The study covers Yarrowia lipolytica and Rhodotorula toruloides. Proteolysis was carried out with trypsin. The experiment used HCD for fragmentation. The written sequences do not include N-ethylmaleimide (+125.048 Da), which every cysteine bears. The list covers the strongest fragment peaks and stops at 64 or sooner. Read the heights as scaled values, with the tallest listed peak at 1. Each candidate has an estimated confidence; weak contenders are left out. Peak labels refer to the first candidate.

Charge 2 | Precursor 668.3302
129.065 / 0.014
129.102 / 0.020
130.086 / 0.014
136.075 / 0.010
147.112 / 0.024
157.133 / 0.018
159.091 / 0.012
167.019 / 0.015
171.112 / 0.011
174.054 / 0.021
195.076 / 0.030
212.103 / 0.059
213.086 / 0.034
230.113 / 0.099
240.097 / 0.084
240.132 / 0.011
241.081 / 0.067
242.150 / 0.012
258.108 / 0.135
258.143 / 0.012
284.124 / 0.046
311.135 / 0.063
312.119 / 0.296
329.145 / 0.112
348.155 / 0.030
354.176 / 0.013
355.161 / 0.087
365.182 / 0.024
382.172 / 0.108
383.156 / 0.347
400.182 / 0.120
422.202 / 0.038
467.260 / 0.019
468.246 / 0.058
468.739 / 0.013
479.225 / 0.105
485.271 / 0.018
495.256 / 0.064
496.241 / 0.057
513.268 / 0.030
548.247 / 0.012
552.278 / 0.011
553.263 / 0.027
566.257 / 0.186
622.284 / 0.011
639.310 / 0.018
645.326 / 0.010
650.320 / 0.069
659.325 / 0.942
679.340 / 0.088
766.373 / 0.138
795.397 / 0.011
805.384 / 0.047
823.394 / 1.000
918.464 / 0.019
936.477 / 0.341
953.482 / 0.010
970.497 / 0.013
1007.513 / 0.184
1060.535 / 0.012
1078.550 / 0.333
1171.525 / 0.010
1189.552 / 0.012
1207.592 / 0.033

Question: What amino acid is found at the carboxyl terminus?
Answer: The residue is lysine (K).

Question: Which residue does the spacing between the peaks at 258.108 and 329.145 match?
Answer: Gap of 71.037 observed, consistent with residue mass 71.037 for alanine (A).

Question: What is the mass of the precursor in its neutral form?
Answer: (m/z − 1.00728) × 2 = 1334.646 Da.

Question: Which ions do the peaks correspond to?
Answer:
129.102  y1-H2O
130.086  y1-NH3
147.112  y1
159.091  Imm-W
171.112  internal IG
230.113  a2
240.097  b2-H2O
240.132  internal IGS-H2O
241.081  b2-NH3
242.150  internal AIG
258.108  b2
258.143  internal IGS
311.135  b3-H2O
312.119  b3-NH3
329.145  b3
348.155  y2-NH3
365.182  y2
382.172  b4-H2O
383.156  b4-NH3
400.182  b4
422.202  y3
468.739  y9++
479.225  y4
485.271  a5
495.256  b5-H2O
496.241  b5-NH3
513.268  b5
548.247  y5-H2O
552.278  b6-H2O
553.263  b6-NH3
566.257  y5
639.310  b7-H2O
659.325  parent-H2O++
679.340  y6
766.373  y7
805.384  y8-H2O
823.394  y8
918.464  y9-H2O
936.477  y9
1007.513  y10
1060.535  y11-H2O
1078.550  y11
1189.552  b12
1207.592  y12

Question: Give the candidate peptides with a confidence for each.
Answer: QEAAIGSLSGGW[Dioxidation]K
ID confidence: 0.90